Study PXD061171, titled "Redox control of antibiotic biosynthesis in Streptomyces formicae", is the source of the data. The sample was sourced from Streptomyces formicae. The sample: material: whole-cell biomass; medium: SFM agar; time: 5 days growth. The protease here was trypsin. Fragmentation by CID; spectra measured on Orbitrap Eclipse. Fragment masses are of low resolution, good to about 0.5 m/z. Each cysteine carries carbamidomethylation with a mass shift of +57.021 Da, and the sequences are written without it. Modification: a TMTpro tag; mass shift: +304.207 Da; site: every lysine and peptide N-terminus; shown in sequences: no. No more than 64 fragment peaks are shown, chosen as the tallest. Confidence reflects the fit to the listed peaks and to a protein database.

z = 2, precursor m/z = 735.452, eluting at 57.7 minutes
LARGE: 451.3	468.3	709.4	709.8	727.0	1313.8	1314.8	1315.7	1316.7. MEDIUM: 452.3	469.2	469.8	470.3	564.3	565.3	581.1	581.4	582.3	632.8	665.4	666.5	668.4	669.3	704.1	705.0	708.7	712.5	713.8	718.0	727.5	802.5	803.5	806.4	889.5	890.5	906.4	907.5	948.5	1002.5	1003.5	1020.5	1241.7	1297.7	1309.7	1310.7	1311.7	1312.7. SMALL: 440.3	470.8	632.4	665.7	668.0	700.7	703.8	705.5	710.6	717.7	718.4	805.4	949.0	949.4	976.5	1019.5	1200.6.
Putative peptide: YLSHTLK (very high, 99%)
Chemical formula: C56[13C]14H114N12[15N]4O17
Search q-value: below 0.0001
Measured neutral mass: 1468.889 Da
Order not shown by the fragments: none
Labelled peaks: 440.3 (a1); 451.3 (y1); 452.3 (y1 isotope); 468.3 (b1); 469.2 (b1 isotope); 564.3 (y2); 581.4 (b2); 665.4 (y3); 668.4 (b3); 802.5 (y4); 805.4 (b4); 889.5 (y5); 890.5 (y5 isotope); 906.4 (b5); 1002.5 (y6); 1019.5 (b6)